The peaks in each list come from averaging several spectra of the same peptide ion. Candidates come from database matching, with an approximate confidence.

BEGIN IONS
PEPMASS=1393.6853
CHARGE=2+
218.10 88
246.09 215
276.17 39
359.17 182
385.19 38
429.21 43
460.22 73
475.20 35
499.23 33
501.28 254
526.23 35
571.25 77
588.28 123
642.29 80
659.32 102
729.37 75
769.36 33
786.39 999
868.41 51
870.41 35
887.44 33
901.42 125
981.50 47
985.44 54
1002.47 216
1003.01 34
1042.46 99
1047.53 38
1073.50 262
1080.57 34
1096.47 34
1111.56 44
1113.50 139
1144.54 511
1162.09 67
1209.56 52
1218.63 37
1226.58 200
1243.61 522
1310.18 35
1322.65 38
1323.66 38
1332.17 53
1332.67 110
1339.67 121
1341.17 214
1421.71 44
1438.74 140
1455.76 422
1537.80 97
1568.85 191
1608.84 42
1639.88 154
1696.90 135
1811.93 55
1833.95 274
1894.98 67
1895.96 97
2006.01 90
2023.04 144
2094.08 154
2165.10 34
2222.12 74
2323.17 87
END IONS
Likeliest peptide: NMITGAAQM(cam)DGAILVVAATDGPMPQTR
Conf.: 0.98
Modifications: carbamidomethylation on M9; Formula: C116H196N34O39S3; Monoisotopic mass: 2785.3561 Da; Matched intensity: 66%; Bonds covered: 19 of 26
Explained peaks: 218.10 [a2], 246.09 [b2], 276.17 [y2], 359.17 [b3], 460.22 [b4], 499.23 [b5-18], 501.28 [y4], 571.25 [b6-17], 588.28 [b6], 642.29 [b7-17], 659.32 [b7], 729.37 [y6], 769.36 [b8-18], 786.39 [y7], 901.42 [y8], 985.44 [y9-17], 1002.47 [y9], 1073.50 [y10], 1144.54 [y11], 1226.58 [y12-17], 1243.61 [y12], 1438.74 [y14-17], 1455.76 [y14], 1568.85 [y15], 1639.88 [y16], 1696.90 [y17], 1811.93 [y18]

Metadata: Material from Escherichia coli was analysed. The fragmentation method was HCD.